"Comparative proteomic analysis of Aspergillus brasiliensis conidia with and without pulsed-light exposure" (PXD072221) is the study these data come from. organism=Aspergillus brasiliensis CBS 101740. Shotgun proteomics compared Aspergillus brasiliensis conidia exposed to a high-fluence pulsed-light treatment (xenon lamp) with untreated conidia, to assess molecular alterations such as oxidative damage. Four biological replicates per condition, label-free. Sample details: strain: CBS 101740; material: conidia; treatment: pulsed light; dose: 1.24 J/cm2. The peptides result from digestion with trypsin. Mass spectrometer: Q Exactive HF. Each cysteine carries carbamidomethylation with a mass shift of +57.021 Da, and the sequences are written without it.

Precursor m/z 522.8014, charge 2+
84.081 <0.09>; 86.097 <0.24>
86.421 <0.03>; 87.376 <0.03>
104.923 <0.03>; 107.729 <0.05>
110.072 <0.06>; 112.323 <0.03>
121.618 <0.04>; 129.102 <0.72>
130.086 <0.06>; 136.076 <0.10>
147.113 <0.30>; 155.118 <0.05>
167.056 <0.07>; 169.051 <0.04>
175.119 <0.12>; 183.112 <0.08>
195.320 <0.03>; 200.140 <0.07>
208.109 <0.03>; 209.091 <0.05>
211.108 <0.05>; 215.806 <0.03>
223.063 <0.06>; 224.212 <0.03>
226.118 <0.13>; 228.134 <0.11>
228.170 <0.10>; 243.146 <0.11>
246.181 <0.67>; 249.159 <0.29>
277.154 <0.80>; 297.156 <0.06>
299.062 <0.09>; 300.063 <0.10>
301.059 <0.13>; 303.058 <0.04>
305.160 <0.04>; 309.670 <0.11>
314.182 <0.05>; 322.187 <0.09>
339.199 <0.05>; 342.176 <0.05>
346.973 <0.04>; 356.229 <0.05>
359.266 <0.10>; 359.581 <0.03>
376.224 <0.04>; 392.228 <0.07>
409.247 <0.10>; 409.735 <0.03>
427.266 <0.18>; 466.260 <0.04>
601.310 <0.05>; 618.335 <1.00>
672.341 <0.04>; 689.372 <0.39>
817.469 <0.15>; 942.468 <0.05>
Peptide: LNKAPAQFR 0.99
Modified residues: none
Calculated monoisotopic mass: 1043.5876 Da
Precursor mass error: +0.6 ppm
Intensity explained: 38%
Bond coverage: 6 of 8
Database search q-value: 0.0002
Precursor neutral mass: 1043.588 Da
Stretches of unproven order: P5-Q7
Peak assignments:
- imm. K-NH3, 84.081
- imm. L/I, 86.097
- y1, 175.119
- a2, 200.140
- b2-NH3, 211.108
- b2, 228.134
- PAQ internal, 297.156
- y2-NH3, 305.160
- y5^2, 309.670
- NKA internal, 314.182
- y2, 322.187
- b3-NH3, 339.199
- b3, 356.229
- b4, 427.266
- y8^2, 466.260
- y5-NH3, 601.310
- y5, 618.335
- y6-NH3, 672.341
- y6, 689.372
- y7, 817.469